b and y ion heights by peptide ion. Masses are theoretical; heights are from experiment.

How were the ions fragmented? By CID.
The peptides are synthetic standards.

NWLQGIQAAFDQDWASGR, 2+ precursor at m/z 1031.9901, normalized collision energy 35
301.1295; 3 [b2]
319.1725; 10 [y3]
390.2096; 14 [y4]
414.2136; 17 [b3]
541.2385; 1 [y9^2]
542.2722; 6 [b4]
576.2889; 22 [y5]
599.2936; 6 [b5]
612.2756; 2 [y11^2]
676.3049; 1 [y12^2]
691.3158; 19 [y6]
712.3777; 21 [b6]
732.8469; 2 [y13^2]
761.3577; 4 [y14^2]
819.3744; 28 [y7]
825.3870; 13 [y15^2]
840.4363; 12 [b7]
881.9290; 49 [y16^2]
911.4734; 26 [b8]
934.4013; 59 [y8]
974.9686; 21 [y17^2]
982.5105; 30 [b9]
1081.4697; 85 [y9]
1129.5789; 31 [b10]
1152.5068; 93 [y10]
1223.5439; 87 [y11]
1244.6058; 14 [b11]
1351.6025; 100 [y12]
1372.6644; 14 [b12]
1464.6866; 13 [y13]
1487.6914; 20 [b13]
1521.7081; 76 [y14]
1649.7666; 30 [y15]
1673.7706; 13 [b14]
1744.8077; 10 [b15]
1762.8507; 5 [y16]
1831.8398; 7 [b16]
1888.8613; 1 [b17]

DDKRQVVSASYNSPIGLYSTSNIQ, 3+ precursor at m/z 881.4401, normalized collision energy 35
258.1323; 1 [b4^2]
260.1605; 1 [y2]
322.1616; 1 [b5^2]
359.1561; 1 [b3]
371.6957; 1 [b6^2]
374.2034; 1 [y3]
421.2299; 3 [b7^2]
461.2354; 1 [y4]
464.7460; 2 [b8^2]
500.2645; 3 [b9^2]
515.2573; 1 [b4]
543.7805; 4 [b10^2]
562.2831; 1 [y5]
625.3122; 3 [b11^2]
643.3158; 1 [b5]
649.3151; 7 [y6]
682.3337; 11 [b12^2]
725.8497; 20 [b13^2]
742.3842; 2 [b6]
774.3761; 1 [b14^2]
812.3785; 21 [y7]
830.9181; 28 [b15^2]
841.4526; 5 [b7]
859.4288; 8 [b16^2]
915.9709; 48 [b17^2]
925.4625; 1 [y8]
928.4847; 1 [b8]
982.4840; 9 [y9]
997.5025; 30 [b18^2]
999.5218; 1 [b9]
1041.0186; 7 [b19^2]
1086.5538; 1 [b10]
1091.5424; 7 [b20^2]
1095.5681; 1 [y10]
1135.0583; 5 [b21^2]
1142.5820; 1 [y21^2]
1192.0798; 56 [b22^2]
1192.6208; 56 [y11]
1206.6295; 1 [y22^2]
1248.6219; 100 [b23^2]
1249.6172; 53 [b11]
1279.6528; 3 [y12]
1363.6600; 1 [b12]
1393.6958; 1 [y13]
1450.6921; 1 [b13]
1556.7592; 1 [y14]
1643.7911; 1 [y15]
1660.8290; 1 [b15]
1714.8282; 1 [y16]
1801.8602; 1 [y17]
1900.9287; 1 [y18]

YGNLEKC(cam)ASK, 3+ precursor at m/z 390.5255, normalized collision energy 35
117.5761; 1 [y2^2]
147.1128; 3 [y1]
153.0946; 1 [y3^2]
221.0921; 3 [b2]
233.1099; 1 [y4^2]
234.1448; 2 [y2]
297.1574; 6 [y5^2]
305.1819; 2 [y3]
335.1350; 2 [b3]
353.1819; 3 [b6^2]
361.6787; 3 [y6^2]
418.2207; 5 [y7^2]
433.1973; 1 [b7^2]
448.2191; 1 [b4]
465.2126; 6 [y4]
468.7158; 1 [b8^2]
475.2422; 25 [y8^2]
503.7529; 100 [y9^2]
512.2318; 1 [b9^2]
577.2617; 2 [b5]
593.3076; 2 [y5]
705.3566; 1 [b6]
722.3502; 1 [y6]
835.4342; 1 [y7]
865.3873; 1 [b7]
936.4244; 1 [b8]